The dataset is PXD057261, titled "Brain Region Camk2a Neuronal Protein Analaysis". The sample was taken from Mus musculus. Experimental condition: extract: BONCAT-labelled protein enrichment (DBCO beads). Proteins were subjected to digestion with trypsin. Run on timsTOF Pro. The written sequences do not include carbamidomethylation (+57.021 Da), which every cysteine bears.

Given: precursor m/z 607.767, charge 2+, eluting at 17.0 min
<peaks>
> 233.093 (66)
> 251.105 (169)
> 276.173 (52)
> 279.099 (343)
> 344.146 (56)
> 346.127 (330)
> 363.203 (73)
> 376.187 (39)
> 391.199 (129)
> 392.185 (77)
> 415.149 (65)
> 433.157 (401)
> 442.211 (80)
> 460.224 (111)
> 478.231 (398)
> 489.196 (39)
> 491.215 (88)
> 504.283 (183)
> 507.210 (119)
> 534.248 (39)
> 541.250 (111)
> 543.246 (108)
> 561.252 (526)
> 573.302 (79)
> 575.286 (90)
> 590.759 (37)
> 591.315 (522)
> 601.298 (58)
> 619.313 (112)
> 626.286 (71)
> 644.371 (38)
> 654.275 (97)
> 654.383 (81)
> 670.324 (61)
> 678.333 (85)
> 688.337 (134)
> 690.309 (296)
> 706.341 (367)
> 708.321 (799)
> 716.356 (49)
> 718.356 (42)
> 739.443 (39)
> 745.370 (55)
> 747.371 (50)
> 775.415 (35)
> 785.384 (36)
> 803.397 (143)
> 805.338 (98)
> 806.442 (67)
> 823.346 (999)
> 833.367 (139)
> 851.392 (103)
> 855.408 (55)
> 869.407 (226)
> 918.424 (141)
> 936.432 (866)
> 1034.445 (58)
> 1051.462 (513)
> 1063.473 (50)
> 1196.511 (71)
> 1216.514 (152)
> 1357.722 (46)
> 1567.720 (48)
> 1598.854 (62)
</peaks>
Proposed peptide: YDLDFKSPDD
Estimated confidence: 0.99
PTMs: none
Theoretical neutral mass: 1213.5139 Da
Explained intensity: 71%
Backbone bonds with an ion: 8 of 9
Cleavage: one end was not made by the enzyme
Residues whose order the peaks leave open: P8-D9
Peak labels: [(346.127, "y(3)"), (433.157, "y(4)"), (561.252, "y(5)"), (708.321, "y(6)"), (823.346, "y(7)"), (936.432, "y(8)"), (1051.462, "y(9)"), (279.099, "b(2)"), (392.185, "b(3)"), (507.210, "b(4)"), (654.275, "b(5)"), (869.407, "b(7)"), (541.250, "b(9)(2+)"), (415.149, "y(4)-18"), (543.246, "y(5)-18"), (690.309, "y(6)-18"), (805.338, "y(7)-18"), (918.424, "y(8)-18"), (1034.445, "y(9)-17"), (489.196, "b(4)-18"), (851.392, "b(7)-18"), (1063.473, "b(9)-18"), (251.105, "a(2)"), (626.286, "a(5)"), (276.173, "int(FK)"), (344.146, "int(DLD)"), (363.203, "int(FKS)"), (376.187, "int(LDF)"), (391.199, "int(DFK)"), (478.231, "int(DFKS)"), (491.215, "int(DLDF)"), (504.283, "int(LDFK)")]